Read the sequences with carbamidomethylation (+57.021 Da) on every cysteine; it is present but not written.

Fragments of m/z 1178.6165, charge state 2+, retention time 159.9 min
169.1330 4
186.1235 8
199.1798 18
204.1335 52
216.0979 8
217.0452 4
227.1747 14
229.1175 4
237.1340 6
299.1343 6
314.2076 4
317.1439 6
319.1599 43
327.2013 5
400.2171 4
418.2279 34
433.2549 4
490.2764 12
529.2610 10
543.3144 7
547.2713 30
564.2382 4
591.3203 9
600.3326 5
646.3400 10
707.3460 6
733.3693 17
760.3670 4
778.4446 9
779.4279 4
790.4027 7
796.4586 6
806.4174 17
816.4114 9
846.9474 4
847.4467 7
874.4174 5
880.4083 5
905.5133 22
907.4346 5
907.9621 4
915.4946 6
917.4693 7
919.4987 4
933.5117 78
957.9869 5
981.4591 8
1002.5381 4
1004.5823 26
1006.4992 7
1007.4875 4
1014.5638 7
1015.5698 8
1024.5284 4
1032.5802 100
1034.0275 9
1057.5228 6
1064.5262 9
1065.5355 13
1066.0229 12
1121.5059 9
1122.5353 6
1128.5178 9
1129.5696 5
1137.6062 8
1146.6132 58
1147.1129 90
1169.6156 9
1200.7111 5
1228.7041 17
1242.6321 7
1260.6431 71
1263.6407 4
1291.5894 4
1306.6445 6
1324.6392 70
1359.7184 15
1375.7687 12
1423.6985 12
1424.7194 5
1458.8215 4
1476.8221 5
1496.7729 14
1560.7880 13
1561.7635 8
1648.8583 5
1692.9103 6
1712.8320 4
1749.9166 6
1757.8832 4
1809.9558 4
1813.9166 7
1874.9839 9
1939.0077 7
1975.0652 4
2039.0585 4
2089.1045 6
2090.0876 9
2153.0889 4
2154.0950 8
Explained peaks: [(204.1335, "y2 +GK"), (319.1599, "y3 +D"), (418.2279, "y4 +V"), (547.2713, "y5 +E"), (646.3400, "y6 +V"), (733.3693, "y7 +S"), (880.4083, "y8 +M[+15.9949]"), (981.4591, "y9 +T"), (1128.5178, "y10 +F"), (1324.6392, "y12 +PV"), (1423.6985, "y13 +V"), (1560.7880, "y14 +H"), (1813.9166, "y17 +GPV"), (957.9869, "y18^2 +T"), (1065.5355, "y20^2 +SQ"), (227.1747, "b2 +LI"), (314.2076, "b3 +S"), (543.3144, "b5 +QT"), (600.3326, "b6 +G"), (796.4586, "b8 +PV"), (933.5117, "b9 +H"), (1032.5802, "b10 +V"), (1228.7041, "b12 +PV"), (1375.7687, "b13 +F"), (1476.8221, "b14 +T"), (1809.9558, "b17 +M[+15.9949]SV"), (1939.0077, "b18 +E"), (2153.0889, "b20 +VD"), (186.1235, "y2-18"), (400.2171, "y4-18"), (529.2610, "y5-18"), (816.4114, "y8-64"), (1064.5262, "y10-64"), (1260.6431, "y12-64"), (1306.6445, "y12-18"), (1359.7184, "y13-64"), (1496.7729, "y14-64"), (1749.9166, "y17-64"), (778.4446, "b8-18"), (779.4279, "b8-17"), (915.4946, "b9-18"), (1014.5638, "b10-18"), (1015.5698, "b10-17"), (1458.8215, "b14-18"), (846.9474, "b16-18^2"), (847.4467, "b16-17^2"), (2089.1045, "b20-64"), (199.1798, "a2"), (905.5133, "a9"), (1004.5823, "a10"), (1200.7111, "a12"), (1146.6132, "precursor-64^2"), (1169.6156, "precursor-18^2"), (216.0979, "internal SQ"), (229.1175, "internal VE"), (237.1340, "internal VH"), (299.1343, "internal SQT-18"), (317.1439, "internal SQT"), (433.2549, "internal PVHV"), (1147.1129, "precursor-64^2+i"), (2154.0950, "b20+i")]
Suggested sequence: LISQTGPVHVPVFTM[+15.9949]SVEVDGK [99%]
Modifications: oxidation on M15
Molecular formula: C105H170N26O33S
Precursor mass error: +1.7 ppm
Explained intensity: 82%
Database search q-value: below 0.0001
Observed mass: 2355.218 Da
Order taken from the database: P7-V8, P11-V12, G21-K22

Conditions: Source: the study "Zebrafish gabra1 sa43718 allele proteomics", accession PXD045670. Origin (species): Danio rerio. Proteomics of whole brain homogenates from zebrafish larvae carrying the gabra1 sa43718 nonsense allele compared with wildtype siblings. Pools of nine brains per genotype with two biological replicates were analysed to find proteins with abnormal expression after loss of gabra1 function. The protease used was trypsin. For these measurements the instrument was Q Exactive.